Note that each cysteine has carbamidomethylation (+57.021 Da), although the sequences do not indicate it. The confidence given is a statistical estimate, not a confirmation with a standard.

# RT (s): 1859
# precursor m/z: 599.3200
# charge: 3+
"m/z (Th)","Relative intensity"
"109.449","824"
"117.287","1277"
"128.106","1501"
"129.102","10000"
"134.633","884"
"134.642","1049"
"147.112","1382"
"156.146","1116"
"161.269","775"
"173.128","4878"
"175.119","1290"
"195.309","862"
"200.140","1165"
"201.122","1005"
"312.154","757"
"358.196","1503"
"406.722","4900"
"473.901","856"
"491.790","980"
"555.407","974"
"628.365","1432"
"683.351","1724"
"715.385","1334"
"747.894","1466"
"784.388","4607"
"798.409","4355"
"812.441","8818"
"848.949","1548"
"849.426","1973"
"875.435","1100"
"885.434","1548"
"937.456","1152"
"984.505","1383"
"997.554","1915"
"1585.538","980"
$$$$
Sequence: VTTGAVRPSDPPKWER 0.90
Formula: C79H126N24O24 | Calculated monoisotopic mass: 1794.9377 Da | Precursor error: +0.3 ppm | Explained intensity: 44% | Bonds covered: 6 of 15 | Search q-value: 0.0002 | Organism: Homo sapiens | Neutral mass: 1794.938 Da | Order not shown by the fragments: G4-D10, P12-E15
Peak labels:
a2	173.128
y1	175.119
b2	201.122
y5++	358.196
y6++	406.722
y5	715.385
y13++	747.894
y14++	798.409
y6	812.441
y15++	848.949
b10	984.505

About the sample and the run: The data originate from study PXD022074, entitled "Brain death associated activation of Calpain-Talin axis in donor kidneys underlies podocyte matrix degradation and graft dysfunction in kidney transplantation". The sample comes from Homo sapiens. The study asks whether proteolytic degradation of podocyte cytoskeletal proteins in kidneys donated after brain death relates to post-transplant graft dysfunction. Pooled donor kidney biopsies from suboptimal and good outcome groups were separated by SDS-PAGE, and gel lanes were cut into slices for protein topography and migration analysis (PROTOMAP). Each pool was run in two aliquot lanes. Conditions of this sample: run type: fraction series; material: kidney cortex biopsy, pooled; fraction: gel slice 05. Cleaved with trypsin. The instrument used was Q Exactive HF.